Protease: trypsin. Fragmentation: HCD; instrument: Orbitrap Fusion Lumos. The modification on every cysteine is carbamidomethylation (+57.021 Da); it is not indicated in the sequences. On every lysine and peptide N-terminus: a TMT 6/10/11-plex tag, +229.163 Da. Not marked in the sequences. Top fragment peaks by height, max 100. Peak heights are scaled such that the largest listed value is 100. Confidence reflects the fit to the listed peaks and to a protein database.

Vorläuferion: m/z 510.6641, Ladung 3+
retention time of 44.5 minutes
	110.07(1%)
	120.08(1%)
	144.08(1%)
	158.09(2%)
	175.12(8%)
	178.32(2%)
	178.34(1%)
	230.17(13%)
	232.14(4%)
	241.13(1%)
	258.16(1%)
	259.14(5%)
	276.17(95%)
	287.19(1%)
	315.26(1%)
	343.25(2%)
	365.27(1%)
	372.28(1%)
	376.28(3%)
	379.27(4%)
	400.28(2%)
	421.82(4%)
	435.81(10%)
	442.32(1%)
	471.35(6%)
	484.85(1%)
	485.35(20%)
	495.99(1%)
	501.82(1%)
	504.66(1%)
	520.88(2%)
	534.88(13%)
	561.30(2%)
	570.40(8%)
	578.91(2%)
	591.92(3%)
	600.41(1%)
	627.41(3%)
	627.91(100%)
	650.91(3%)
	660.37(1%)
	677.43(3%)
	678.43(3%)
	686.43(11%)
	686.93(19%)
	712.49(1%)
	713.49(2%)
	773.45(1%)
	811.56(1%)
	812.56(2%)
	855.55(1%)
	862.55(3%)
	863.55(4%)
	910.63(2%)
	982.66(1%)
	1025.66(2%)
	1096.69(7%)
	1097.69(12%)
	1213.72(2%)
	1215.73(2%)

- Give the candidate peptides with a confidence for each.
  GIKLVVADTR
Match probability: 0.99

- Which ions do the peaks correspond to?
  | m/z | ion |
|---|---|
| 175.12 | y1 |
| 276.17 | y2 |
| 561.30 | y5 |
| 660.37 | y6 |
| 773.45 | y7 |
| 287.19 | b1 |
| 400.28 | b2 |
| 379.27 | b3++ |
| 435.81 | b4++ |
| 485.35 | b5++ |
| 534.88 | b6++ |
| 570.40 | b7++ |
| 627.91 | b8++ |
| 158.09 | y1-NH3 |
| 258.16 | y2-H2O |
| 259.14 | y2-NH3 |
| 372.28 | a2 |
| 504.66 | precursor-H2O+++ |
| 471.35 | internal IK |
| 230.17 | tag ion |

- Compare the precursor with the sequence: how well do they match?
  The mass error is -0.1 ppm, as the calculated m/z is 510.6642.

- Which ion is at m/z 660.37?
  m/z 660.37 is labelled y6, which refers to the last 6 residues (VVADTR), charge 1+.

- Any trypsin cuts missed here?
  Missed cleavages: 1; C-terminal to K3.